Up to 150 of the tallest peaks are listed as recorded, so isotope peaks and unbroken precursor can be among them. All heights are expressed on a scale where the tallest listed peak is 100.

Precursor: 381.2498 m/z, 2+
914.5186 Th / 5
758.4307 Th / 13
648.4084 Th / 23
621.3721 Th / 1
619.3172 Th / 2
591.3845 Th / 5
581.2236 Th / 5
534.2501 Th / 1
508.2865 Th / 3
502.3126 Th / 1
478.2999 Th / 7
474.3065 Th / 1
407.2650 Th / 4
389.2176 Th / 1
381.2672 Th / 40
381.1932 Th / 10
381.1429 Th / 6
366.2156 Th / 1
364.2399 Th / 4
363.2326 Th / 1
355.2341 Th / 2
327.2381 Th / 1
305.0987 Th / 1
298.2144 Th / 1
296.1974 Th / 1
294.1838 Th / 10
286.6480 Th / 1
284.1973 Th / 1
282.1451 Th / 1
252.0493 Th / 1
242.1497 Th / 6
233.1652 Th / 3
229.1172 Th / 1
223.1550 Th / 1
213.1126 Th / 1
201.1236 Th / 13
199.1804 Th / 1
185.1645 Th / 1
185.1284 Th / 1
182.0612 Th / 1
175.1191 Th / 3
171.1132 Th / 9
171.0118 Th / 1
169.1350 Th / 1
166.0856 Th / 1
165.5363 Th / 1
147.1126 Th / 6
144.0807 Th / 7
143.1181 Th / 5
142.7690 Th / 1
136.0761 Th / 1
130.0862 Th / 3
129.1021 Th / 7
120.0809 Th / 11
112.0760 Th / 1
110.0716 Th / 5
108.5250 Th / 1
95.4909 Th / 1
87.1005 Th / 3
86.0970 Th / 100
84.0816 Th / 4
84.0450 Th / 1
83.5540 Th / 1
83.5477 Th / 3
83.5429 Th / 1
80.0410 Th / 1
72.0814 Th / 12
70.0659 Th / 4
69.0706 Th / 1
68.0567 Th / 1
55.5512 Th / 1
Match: LGLALFK, probability 95%
Modified residues: none
Chemical formula: C38H64N8O8
Explained intensity: 56%
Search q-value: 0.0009
Observed mass: 760.485 Da
Order not shown by the fragments: none
Annotated peaks: 147.1126 (y1), 294.1838 (y2), 407.2650 (y3), 478.2999 (y4), 591.3845 (y5), 296.1974 (y5^2), 648.4084 (y6), 171.1132 (b2), 284.1973 (b3), 355.2341 (b4), 129.1021 (y1-H2O), 130.0862 (y1-NH3), 143.1181 (a2), 327.2381 (a4), 185.1284 (int. LA), 242.1497 (int. GLA), 298.2144 (int. LAL), 84.0816 (immonium K-NH3), 86.0970 (immonium L/I), 120.0809 (immonium F), 87.1005 (immonium L/I M+1)

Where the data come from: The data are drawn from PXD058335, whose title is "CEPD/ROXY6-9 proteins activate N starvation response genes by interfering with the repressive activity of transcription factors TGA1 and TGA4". Sample organism: Arabidopsis thaliana. Proximity labeling (TurboID) was used to identify proteins near the glutaredoxin-like protein ROXY9/CEPD in Arabidopsis roots, to understand how CEPDs activate nitrogen starvation response genes through TGA1/TGA4 transcription factors. Roots from UBQ10:HA2-TurboID-ROXY9 lines (cepd quadruple mutant background) and a UBQ10:HA2-TurboID control line, grown under full-nutrition or full-to-low nitrogen transfer regimes, were biotin-labeled in 4 independent experiments. Sample details: strain: Col-0; material: root; treatment: biotin 150 µM, 1 h; extract: streptavidin pull-down of biotinylated proteins. Digest: trypsin. Instrument | Q Exactive HF. Multiply charged fragments may be listed at their singly charged m/z, since the data were charge-deconvoluted.